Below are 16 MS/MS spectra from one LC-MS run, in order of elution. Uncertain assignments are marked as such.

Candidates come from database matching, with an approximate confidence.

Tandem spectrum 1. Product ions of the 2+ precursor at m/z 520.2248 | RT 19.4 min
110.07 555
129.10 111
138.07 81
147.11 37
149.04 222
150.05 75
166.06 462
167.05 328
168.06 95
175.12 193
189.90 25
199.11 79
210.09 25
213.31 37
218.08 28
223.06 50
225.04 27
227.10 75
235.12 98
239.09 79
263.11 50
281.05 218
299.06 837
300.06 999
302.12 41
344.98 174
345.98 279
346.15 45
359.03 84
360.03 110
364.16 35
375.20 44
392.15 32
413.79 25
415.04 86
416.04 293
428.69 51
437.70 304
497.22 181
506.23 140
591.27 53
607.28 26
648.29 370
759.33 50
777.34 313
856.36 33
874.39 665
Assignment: [Formyl]-HPEGSEAER
Confidence in the match: 0.90
Molecular formula: C41H62N14O18
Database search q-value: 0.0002
Source protein: Protein-glutamine gamma-glutamyltransferase K (Tgm1, Q9JLF6)
Precursor neutral mass: 1038.435 Da
What each peak is: 110.07 immonium H; 138.07 a1; 166.06 b1; 175.12 y1; 199.11 int(PE-CO); 227.10 int(PE); 235.12 a2; 263.11 b2; 364.16 a3; 375.20 y3; 392.15 b3; 428.69 y8-H2O 2+; 437.70 y8 2+; 591.27 y5; 648.29 y6; 759.33 y7-H2O; 777.34 y7; 874.39 y8

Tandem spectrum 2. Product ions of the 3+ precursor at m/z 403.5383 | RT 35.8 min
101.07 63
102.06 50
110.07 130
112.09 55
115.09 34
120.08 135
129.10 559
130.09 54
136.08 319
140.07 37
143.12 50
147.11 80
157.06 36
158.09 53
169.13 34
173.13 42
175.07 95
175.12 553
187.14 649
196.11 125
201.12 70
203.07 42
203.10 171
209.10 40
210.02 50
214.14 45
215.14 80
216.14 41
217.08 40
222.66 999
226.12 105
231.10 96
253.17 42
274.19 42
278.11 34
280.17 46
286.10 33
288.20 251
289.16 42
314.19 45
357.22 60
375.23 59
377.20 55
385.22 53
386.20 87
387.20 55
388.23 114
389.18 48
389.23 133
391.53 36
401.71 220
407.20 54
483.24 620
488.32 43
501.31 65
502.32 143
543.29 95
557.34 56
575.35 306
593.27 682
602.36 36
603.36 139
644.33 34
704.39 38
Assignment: [Formyl]-SKYNEDIRR
Confidence in the match: 0.75
Alternative assignments: S[Formyl]KYNEDIRR (0.15)
Too few site-determining ions to place the modification firmly.
Source protein: Mitochondrial fission 1 protein (Fis1, Q9CQ92)
Precursor neutral mass: 1207.593 Da
What each peak is for the first candidate: 102.06 immonium E; 112.09 immonium R-NH3; 136.08 immonium Y; 158.09 y1-NH3; 175.12 y1; 214.14 y3-NH3 2+; 216.14 a2; 222.66 y3 2+; 226.12 b2-H2O; 280.17 y4 2+; 314.19 y2-NH3; 385.22 int(DIR); 389.18 b3-H2O; 401.71 y6 2+; 483.24 y7 2+

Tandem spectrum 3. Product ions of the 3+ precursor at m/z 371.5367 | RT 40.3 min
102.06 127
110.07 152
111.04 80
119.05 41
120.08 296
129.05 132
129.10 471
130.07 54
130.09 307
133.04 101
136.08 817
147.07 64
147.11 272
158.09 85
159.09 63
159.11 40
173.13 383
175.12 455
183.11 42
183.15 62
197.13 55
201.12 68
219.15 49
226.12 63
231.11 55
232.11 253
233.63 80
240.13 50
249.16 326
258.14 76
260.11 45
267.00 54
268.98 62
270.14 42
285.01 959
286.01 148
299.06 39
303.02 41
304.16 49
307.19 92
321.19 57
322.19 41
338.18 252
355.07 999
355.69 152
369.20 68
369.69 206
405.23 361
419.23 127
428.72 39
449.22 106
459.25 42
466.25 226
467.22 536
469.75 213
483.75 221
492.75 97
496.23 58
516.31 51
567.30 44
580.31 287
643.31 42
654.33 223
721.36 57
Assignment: unidentified
Precursor neutral mass: 1111.588 Da

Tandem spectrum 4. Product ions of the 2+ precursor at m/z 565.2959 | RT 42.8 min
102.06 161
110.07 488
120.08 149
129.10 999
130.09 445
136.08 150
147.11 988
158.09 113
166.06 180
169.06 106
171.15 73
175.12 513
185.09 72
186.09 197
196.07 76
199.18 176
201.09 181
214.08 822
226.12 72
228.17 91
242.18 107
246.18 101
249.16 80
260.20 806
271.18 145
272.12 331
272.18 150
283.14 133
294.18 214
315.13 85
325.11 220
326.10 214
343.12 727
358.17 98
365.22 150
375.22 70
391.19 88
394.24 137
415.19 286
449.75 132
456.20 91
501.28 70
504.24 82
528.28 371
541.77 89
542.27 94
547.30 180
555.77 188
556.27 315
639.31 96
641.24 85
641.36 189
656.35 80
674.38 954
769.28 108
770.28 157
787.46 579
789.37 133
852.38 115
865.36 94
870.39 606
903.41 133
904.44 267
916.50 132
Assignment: [Formyl]-NAEIGNKDIK
Confidence in the match: 0.70
Precursor neutral mass: 1128.577 Da
What each peak is: 102.06 immonium E; 129.10 y1-H2O; 130.09 y1-NH3; 147.11 y1; 186.09 a2; 196.07 b2-H2O; 201.09 int(AE); 214.08 b2; 242.18 y2-H2O; 260.20 y2; 315.13 a3; 325.11 b3-H2O; 326.10 b3-NH3; 343.12 b3; 375.22 y3; 394.24 y7 2+; 415.19 int(GNKD); 449.75 y8-H2O 2+; 456.20 b4; 674.38 y6; 787.46 y7; 852.38 b8-H2O; 870.39 b8; 916.50 y8

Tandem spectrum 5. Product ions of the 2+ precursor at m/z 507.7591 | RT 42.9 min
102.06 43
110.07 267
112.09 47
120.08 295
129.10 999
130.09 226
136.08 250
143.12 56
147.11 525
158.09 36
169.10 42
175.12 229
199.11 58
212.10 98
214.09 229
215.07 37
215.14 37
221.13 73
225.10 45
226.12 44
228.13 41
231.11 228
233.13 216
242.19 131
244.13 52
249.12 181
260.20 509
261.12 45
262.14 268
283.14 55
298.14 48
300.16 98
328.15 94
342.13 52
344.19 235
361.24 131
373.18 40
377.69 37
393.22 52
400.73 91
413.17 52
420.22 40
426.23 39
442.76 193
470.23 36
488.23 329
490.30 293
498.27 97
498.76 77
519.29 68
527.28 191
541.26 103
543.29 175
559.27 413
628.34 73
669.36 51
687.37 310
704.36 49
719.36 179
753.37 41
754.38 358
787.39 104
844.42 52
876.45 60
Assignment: [Formyl]-ADIKAPEDK
Confidence in the match: 0.90
Molecular formula: C43H71N11O17
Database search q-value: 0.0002
Source protein: ATP synthase F(1) complex subunit gamma, mitochondrial (Atp5f1c, Q91VR2)
Precursor neutral mass: 1013.504 Da
What each peak is: 102.06 immonium E; 129.10 y1-H2O; 130.09 y1-NH3; 147.11 y1; 215.07 b2; 244.13 y2-H2O; 262.14 y2; 298.14 int(APE); 300.16 a3; 328.15 b3; 342.13 int(PED); 373.18 y3-H2O; 400.73 y7 2+; 413.17 int(APED); 426.23 int(KAPE); 470.23 y4-H2O; 488.23 y4; 527.28 b5; 541.26 y5-H2O; 559.27 y5; 669.36 y6-H2O; 687.37 y6; 753.37 b7

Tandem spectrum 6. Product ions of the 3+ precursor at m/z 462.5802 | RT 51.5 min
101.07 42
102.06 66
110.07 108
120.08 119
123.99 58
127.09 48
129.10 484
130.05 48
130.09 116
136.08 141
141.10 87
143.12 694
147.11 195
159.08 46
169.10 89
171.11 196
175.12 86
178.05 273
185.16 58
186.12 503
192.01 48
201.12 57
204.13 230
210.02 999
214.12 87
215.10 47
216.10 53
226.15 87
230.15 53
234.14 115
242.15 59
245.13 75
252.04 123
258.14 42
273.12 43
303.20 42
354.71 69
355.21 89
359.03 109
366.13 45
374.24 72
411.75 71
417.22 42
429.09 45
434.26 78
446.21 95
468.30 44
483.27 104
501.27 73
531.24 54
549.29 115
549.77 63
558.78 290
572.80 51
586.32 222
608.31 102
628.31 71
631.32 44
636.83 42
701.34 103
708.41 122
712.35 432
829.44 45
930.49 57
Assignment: GIVN[Deamidated]ATKDPDAVGK
Confidence in the match: 0.99
Molecular formula: C59H100N16O22
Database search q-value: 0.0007
Source protein: NADH dehydrogenase [ubiquinone] 1 alpha subcomplex subunit 9, mitochondrial (Ndufa9, Q9DC69)
Precursor neutral mass: 1384.719 Da
What each peak is: 129.10 y1-H2O; 130.09 y1-NH3; 143.12 a2; 147.11 y1; 171.11 b2; 186.12 y2-H2O; 204.13 y2; 303.20 y3; 374.24 y4; 501.27 y10 2+; 549.77 y11-H2O 2+; 558.78 y11 2+; 586.32 y6; 608.31 y12 2+; 701.34 y7; 829.44 y8; 930.49 y9

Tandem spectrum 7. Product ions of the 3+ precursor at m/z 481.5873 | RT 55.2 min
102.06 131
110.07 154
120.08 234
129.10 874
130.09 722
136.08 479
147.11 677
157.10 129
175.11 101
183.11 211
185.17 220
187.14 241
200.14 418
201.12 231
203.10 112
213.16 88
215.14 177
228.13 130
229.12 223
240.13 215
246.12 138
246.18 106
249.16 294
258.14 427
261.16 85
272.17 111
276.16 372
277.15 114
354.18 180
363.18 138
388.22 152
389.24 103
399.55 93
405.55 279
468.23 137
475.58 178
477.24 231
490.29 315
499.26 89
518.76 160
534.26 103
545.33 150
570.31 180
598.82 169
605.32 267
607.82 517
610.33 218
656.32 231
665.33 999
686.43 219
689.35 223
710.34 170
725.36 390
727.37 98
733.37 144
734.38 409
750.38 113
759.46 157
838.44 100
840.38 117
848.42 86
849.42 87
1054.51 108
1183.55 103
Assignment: LDLRD[Dehydrated]DKDTIEK
Confidence in the match: 0.45
Alternative assignments: LDLRDD[Dehydrated]KDTIEK (0.40)
Too few site-determining ions to place the modification firmly.
Precursor neutral mass: 1441.740 Da
What each peak is for the first candidate: 102.06 immonium E; 129.10 y1-H2O; 130.09 y1-NH3; 147.11 y1; 187.14 int(TI-CO); 201.12 a2; 215.14 int(TI); 229.12 b2; 258.14 y2-H2O; 276.16 y2; 389.24 y3; 405.55 y10 3+; 468.23 b8-H2O 2+; 475.58 prec-H2O 3+; 477.24 b8 2+; 490.29 y4; 518.76 b9-H2O 2+; 598.82 y10-H2O 2+; 605.32 y5; 607.82 y10 2+; 665.33 y11 2+; 710.34 b6; 838.44 b7; 1054.51 b9

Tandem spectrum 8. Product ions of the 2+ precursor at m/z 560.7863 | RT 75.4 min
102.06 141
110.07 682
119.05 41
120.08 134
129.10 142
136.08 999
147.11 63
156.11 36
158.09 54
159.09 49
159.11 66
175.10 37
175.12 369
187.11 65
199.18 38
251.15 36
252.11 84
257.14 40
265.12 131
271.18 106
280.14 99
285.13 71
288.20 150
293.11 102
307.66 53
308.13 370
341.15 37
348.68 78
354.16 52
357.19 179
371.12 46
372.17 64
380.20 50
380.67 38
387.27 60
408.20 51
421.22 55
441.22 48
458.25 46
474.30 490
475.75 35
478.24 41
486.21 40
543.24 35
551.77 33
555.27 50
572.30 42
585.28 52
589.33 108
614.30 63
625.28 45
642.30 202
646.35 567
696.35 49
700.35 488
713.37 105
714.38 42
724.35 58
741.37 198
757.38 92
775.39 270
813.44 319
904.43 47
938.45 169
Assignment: [Formyl]-AAHLGANPWR
Confidence in the match: 0.85
Molecular formula: C50H73N17O13
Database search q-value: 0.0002
Source protein: Platelet glycoprotein Ib beta chain (Gp1bb, P56400)
Precursor neutral mass: 1119.558 Da
What each peak is: 110.07 immonium H; 158.09 y1-NH3; 159.09 immonium W; 175.12 y1; 280.14 a3; 308.13 b3; 421.22 b4; 441.22 y3-NH3; 458.25 y3; 475.75 y8 2+; 478.24 b5; 555.27 y4-NH3; 572.30 y4; 700.35 y6; 813.44 y7

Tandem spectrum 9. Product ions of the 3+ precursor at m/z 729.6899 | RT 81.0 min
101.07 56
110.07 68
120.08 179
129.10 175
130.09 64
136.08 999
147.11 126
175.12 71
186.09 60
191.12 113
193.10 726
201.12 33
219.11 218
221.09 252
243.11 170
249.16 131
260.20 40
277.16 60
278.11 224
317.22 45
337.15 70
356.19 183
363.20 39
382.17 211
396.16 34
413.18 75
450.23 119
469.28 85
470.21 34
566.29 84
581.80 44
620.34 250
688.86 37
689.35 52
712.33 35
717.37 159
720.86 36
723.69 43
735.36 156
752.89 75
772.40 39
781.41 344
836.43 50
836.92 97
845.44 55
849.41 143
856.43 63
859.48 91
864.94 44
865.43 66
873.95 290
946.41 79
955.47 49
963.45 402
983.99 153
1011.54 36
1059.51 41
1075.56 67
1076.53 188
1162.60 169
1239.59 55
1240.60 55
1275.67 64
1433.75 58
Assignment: GYGYGQGAGTLSTDKGES[Formyl]LGIK
Confidence in the match: 0.80
Precursor neutral mass: 2186.048 Da
What each peak is: 101.07 immonium Q; 129.10 y1-H2O; 130.09 y1-NH3; 136.08 immonium Y; 147.11 y1; 186.09 int(GQ); 193.10 a2; 201.12 int(LS); 221.09 b2; 243.11 int(GQG); 260.20 y2; 278.11 b3; 317.22 y3; 581.80 y11 2+; 688.86 y13 2+; 717.37 y14 2+; 723.69 prec-H2O 3+; 752.89 y15 2+; 772.40 y16-H2O 2+; 781.41 y16 2+; 836.43 y17-H2O 2+; 836.92 y17-NH3 2+; 845.44 y17 2+; 859.48 y8; 864.94 y18-H2O 2+; 865.43 y18-NH3 2+; 873.95 y18 2+; 955.47 y19 2+; 983.99 y20 2+; 1075.56 y10; 1162.60 y11; 1275.67 y12; 1433.75 y14

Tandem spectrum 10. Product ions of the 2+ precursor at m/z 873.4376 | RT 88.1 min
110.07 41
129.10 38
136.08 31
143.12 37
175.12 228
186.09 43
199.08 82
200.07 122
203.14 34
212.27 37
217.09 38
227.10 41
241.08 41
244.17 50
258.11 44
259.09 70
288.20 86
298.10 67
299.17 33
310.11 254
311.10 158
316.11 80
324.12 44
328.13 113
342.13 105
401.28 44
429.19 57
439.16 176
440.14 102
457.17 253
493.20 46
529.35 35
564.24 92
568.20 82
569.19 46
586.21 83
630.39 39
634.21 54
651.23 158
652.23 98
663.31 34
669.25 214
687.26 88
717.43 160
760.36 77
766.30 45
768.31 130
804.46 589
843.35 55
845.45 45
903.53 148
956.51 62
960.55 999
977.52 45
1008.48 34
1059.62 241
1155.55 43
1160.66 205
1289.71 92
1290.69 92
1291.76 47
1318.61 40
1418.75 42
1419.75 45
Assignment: [Formyl]-NGQEETVGVSSTQLIR
Confidence in the match: 0.55
Precursor neutral mass: 1744.861 Da
What each peak is: 175.12 y1; 186.09 int(GQ); 200.07 b2; 241.08 int(EE-H2O); 258.11 int(QE); 259.09 int(EE); 288.20 y2; 310.11 b3-H2O; 311.10 b3-NH3; 328.13 b3; 401.28 y3; 439.16 b4-H2O; 440.14 b4-NH3; 457.17 b4; 529.35 y4; 568.20 b5-H2O; 586.21 b5; 630.39 y5; 669.25 b6-H2O; 687.26 b6; 717.43 y6; 768.31 b7-H2O; 804.46 y7; 843.35 b8; 903.53 y8; 960.55 y9; 1059.62 y10; 1160.66 y11; 1289.71 y12; 1418.75 y13; 1419.75 y13 isotope

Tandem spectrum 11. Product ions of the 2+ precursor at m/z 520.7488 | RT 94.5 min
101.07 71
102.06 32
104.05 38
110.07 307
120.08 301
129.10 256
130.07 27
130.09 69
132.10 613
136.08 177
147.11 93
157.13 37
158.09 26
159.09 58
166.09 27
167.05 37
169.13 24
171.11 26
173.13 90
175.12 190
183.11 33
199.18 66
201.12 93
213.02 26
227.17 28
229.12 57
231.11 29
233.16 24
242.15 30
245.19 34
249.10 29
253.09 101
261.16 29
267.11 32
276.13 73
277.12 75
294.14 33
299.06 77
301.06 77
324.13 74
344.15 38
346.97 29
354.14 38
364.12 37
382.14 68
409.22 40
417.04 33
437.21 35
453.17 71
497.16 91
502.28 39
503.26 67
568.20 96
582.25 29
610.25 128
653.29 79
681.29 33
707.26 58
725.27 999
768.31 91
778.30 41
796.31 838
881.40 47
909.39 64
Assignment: [Formyl]-SIDEHDAII
Confidence in the match: 0.85
Molecular formula: C44H69N11O18
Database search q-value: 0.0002
Source protein: Porimin (Tmem123, Q91Z22)
Precursor neutral mass: 1039.483 Da
What each peak is: 102.06 immonium E; 110.07 immonium H; 132.10 y1; 201.12 a2; 227.17 y2-H2O; 229.12 b2; 245.19 y2; 249.10 int(EH-H2O); 253.09 int(HD); 267.11 int(EH); 324.13 int(HDA); 344.15 b3; 354.14 b6-H2O 2+; 364.12 int(DEH-H2O); 382.14 int(DEH); 437.21 int(HDAI); 497.16 int(DEHD); 582.25 a5; 610.25 b5; 707.26 b6-H2O; 725.27 b6; 768.31 a7; 778.30 b7-H2O; 796.31 b7; 881.40 a8; 909.39 b8

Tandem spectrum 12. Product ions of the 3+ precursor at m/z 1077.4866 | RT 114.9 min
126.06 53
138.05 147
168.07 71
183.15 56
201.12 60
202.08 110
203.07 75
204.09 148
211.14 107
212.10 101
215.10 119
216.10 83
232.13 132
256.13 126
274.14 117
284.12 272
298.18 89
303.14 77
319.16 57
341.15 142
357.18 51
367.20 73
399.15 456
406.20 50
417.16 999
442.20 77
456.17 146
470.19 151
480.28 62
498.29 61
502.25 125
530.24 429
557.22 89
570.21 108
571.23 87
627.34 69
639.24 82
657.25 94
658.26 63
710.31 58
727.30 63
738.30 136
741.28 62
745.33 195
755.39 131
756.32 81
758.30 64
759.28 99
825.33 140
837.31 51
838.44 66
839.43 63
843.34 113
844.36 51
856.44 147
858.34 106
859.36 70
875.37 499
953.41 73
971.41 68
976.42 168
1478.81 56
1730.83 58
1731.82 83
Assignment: [Formyl]-SSVDIQSPEGGDNSVPLSSIEQTPNEESSNV
Confidence in the match: 0.40
Precursor neutral mass: 3229.438 Da
What each peak is: 183.15 int(PL-CO); 201.12 int(LS); 202.08 int(NS); 203.07 b2; 211.14 int(PL); 212.10 int(PN); 215.10 y2-NH3; 216.10 int(QS); 232.13 y2; 274.14 a3; 284.12 b3-H2O; 298.18 int(PLS); 319.16 y3; 341.15 int(PNE); 357.18 int(DIQ); 399.15 b4-H2O; 406.20 y4; 417.16 b4; 442.20 int(QSPE); 456.17 int(PEGGD); 470.19 int(PNEE); 498.29 int(PLSSI); 502.25 a5; 530.24 b5; 557.22 int(PNEES); 570.21 int(PEGGDN); 745.33 b7; 858.34 y8-NH3; 875.37 y8; 953.41 b9-H2O; 976.42 y9; 1730.83 y16; 1731.82 y16 isotope

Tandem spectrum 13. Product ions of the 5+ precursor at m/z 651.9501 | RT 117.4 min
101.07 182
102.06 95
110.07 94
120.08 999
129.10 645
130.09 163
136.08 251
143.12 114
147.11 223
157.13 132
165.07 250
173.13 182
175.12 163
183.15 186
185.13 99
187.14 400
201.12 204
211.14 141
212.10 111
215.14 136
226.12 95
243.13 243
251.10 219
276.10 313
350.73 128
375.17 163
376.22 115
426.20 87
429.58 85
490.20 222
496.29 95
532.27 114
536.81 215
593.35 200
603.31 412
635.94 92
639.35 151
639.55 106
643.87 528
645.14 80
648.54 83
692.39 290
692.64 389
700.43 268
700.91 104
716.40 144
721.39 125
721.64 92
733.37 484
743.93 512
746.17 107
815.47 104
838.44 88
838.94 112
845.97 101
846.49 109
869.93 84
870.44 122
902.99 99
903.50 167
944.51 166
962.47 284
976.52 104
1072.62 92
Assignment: TLVQQLYTTLC[Carbamidomethyl]IEQHQLNKER[Methyl]ELVER
Confidence in the match: 0.10
Alternative assignments: TLVQQLYTTLC[Carbamidomethyl]IEQHQLNKERE[Methyl]LVER (0.10); TLVQQLYTTLC[Carbamidomethyl]IEQHQLNKERELVE[Methyl]R (0.10)
Too few site-determining ions to place the modification firmly.
Precursor neutral mass: 3254.714 Da
What each peak is for the first candidate: 101.07 immonium Q; 102.06 immonium E; 110.07 immonium H; 136.08 immonium Y; 175.12 y1; 187.14 a2; 215.14 b2; 536.81 y8 2+; 648.54 prec-NH3 5+; 815.47 y6; 1072.62 y8

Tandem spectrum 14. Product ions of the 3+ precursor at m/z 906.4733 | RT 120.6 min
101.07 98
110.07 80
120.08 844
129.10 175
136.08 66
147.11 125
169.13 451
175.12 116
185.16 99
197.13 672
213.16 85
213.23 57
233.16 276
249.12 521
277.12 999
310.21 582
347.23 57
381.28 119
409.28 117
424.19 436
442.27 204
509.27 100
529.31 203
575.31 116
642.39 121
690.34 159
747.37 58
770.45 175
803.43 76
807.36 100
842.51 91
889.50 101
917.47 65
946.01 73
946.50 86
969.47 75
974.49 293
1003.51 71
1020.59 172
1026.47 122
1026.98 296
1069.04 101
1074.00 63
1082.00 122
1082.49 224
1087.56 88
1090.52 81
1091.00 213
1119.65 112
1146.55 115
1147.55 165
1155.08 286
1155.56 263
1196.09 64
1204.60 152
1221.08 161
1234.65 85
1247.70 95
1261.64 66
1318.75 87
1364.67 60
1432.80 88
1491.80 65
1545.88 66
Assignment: PVLVGDMDNSGSLNAQVIHQLSPGLR
Confidence in the match: 0.99
Molecular formula: C116H193N35O38S
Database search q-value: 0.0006
Source protein: Mitochondrial import receptor subunit TOM40 homolog (Tomm40, Q9QYA2)
Precursor neutral mass: 2716.398 Da
Termini: one end was not made by the enzyme
What each peak is: 101.07 immonium Q; 110.07 immonium H; 169.13 a2; 175.12 y1; 197.13 b2; 310.21 b3; 381.28 a4; 409.28 b4; 442.27 y4; 529.31 y5; 642.39 y6; 770.45 y7; 889.50 y8-H2O; 946.01 y18 2+; 974.49 b19 2+; 1003.51 y19 2+; 1020.59 y9; 1069.04 y20 2+; 1119.65 y10; 1146.55 y22-NH3 2+; 1155.08 y22 2+; 1196.09 y23-NH3 2+; 1204.60 y23 2+; 1247.70 y11; 1318.75 y12; 1432.80 y13; 1545.88 y14

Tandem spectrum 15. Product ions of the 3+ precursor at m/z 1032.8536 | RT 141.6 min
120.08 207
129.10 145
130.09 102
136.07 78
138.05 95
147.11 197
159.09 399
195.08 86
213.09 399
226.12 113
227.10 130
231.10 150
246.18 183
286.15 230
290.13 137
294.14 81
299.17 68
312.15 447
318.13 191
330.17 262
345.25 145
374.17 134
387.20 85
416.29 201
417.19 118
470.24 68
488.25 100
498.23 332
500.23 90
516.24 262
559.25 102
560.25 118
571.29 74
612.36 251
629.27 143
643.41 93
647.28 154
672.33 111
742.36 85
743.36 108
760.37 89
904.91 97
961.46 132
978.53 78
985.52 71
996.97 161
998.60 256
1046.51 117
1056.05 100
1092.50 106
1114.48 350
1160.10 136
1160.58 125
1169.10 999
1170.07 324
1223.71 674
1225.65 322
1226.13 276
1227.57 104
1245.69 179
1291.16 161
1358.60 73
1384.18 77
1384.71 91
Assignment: ETVWMLPEFGQLASFDPQGGLQNIAVVK with a sodium ion in place of a proton (+21.982 Da) (unlocalised)
Confidence in the match: 0.40
Precursor neutral mass: 3095.539 Da
What each peak is: 120.08 immonium F; 129.10 y1-H2O; 130.09 y1-NH3; 147.11 y1; 159.09 immonium W; 213.09 b2-H2O; 226.12 int(PQ); 231.10 b2; 246.18 y2; 286.15 int(VW); 290.13 int(WM-CO); 299.17 int(GQL); 312.15 b3-H2O; 318.13 int(WM); 330.17 b3; 345.25 y3; 387.20 int(TVW); 416.29 y4; 417.19 int(VWM); 488.25 a4; 498.23 b4-H2O; 516.24 b4; 612.36 y12 2+; 629.27 b5-H2O; 643.41 y6; 647.28 b5; 742.36 b6-H2O; 760.37 b6; 998.60 y10; 1160.10 y22-H2O 2+; 1160.58 y22-NH3 2+; 1169.10 y22 2+; 1223.71 y12; 1291.16 y24 2+

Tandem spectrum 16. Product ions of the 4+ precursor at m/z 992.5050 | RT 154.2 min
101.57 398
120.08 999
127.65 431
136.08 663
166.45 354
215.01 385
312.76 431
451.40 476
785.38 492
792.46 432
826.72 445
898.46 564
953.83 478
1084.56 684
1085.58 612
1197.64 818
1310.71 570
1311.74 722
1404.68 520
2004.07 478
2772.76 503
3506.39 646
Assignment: ASGDNNILIATSVADEGIDIAEC[Carbamidomethyl]NLVILYEYVGNVIK via the M+1 peak
Confidence in the match: 0.35
Alternative assignments: ASGDNNILIATSVADEGIDIAEC[Carbamidomethyl]N[Deamidated]LVILYEYVGNVIK (0.20)
Deamidation and a 13C precursor both add about 1 Da.
Precursor neutral mass: 3965.991 Da (M+1 peak)
What each peak is for the first candidate: 136.08 immonium Y; 785.38 b8; 792.46 y7; 898.46 b9; 1084.56 y9; 1197.64 y10; 1310.71 y11

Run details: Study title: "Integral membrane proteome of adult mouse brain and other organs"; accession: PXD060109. Biological source: Mus musculus. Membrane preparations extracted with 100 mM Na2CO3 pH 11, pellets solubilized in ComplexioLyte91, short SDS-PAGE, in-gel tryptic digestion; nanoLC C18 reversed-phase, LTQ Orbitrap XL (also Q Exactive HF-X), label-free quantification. Sample details: genotype: wild type; material: spleen; extract: integral membrane fraction (carbonate-extracted); time: adult. Proteolysis: trypsin.